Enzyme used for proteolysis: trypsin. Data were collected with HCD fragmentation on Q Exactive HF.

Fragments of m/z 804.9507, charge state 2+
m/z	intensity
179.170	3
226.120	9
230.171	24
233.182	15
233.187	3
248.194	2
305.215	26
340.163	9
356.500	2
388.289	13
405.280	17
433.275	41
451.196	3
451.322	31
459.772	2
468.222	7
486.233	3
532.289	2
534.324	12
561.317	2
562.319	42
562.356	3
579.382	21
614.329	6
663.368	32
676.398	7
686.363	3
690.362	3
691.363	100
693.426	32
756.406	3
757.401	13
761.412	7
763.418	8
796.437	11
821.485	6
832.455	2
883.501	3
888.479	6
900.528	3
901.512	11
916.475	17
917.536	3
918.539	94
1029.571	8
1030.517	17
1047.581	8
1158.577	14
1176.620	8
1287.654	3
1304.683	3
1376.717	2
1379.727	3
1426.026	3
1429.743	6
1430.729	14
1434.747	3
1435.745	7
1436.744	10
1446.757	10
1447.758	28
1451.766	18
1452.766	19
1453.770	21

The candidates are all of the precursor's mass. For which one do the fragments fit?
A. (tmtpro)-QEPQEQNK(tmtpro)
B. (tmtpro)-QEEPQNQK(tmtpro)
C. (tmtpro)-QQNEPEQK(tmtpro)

Answer: B

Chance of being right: 99%
Annotation: 226.120 [int PQ], 305.215 [cleaved tag], 340.163 [int PQN], 405.280 [a1], 433.275 [b1], 451.322 [y1], 459.772 [y5(2+)], 468.222 [int PQNQ], 534.324 [a2], 562.319 [b2], 562.356 [y2-NH3], 579.382 [y2], 663.368 [a3], 676.398 [y3-NH3], 691.363 [b3], 693.426 [y3], 796.437 [p-NH3(2+)], 821.485 [y4], 888.479 [a5], 901.512 [y5-NH3], 916.475 [b5], 918.539 [y5], 1029.571 [y6-H2O], 1030.517 [b6], 1047.581 [y6], 1158.577 [b7], 1176.620 [y7]